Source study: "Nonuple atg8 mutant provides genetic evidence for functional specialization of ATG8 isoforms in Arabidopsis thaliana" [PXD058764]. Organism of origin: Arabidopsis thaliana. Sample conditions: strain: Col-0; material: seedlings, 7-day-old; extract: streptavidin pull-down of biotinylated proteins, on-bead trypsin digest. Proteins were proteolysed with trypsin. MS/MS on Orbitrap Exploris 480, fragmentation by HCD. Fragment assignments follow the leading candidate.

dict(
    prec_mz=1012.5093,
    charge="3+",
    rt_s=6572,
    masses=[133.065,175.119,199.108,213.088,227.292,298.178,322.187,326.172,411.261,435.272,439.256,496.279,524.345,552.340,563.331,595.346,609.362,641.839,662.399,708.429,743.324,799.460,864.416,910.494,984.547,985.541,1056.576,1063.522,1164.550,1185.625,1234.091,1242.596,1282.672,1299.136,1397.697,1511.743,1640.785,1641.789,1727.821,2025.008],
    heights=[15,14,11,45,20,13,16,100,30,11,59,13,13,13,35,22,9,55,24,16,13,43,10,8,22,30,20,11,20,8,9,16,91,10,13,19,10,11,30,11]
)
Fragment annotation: 175.12 = y1 | 322.19 = y2 | 435.27 = y3 | 563.33 = y4 | 662.40 = y5 | 799.46 = y6 | 985.54 = y7 | 1056.58 = y8 | 1185.63 = y9 | 1282.67 = y10 | 641.84 = y10(2+) | 1397.70 = y11 | 1511.74 = y12 | 1640.79 = y13 | 1727.82 = y14 | 864.42 = y14(2+) | 1063.52 = y18(2+) | 1164.55 = y20(2+) | 1242.60 = y22(2+) | 1299.14 = y23(2+) | 326.17 = b3 | 439.26 = b4 | 552.34 = b5 | 609.36 = b6 | 708.43 = b7 | 910.49 = b9 | 1234.09 = y22-NH3(2+) | 298.18 = a3 | 411.26 = a4 | 524.35 = a5 | 199.11 = int. TP | 213.09 = int. PD | 496.28 = int. PDILG | 595.35 = int. PDILGV | 1641.79 = y13 iso1
Suggested sequence: IPDILGVSDTPTVSENDPEAWHVQIFR
How sure: almost certain
Chemical formula: C136H207N35O44
Theoretical neutral mass: 3034.5036 Da
Share of listed intensity explained: 91%
Backbone bonds with an ion: 20 of 26
Observed mass: 3034.506 Da
Residues the ladder does not order: I1-D3, S8-D9, T10-V13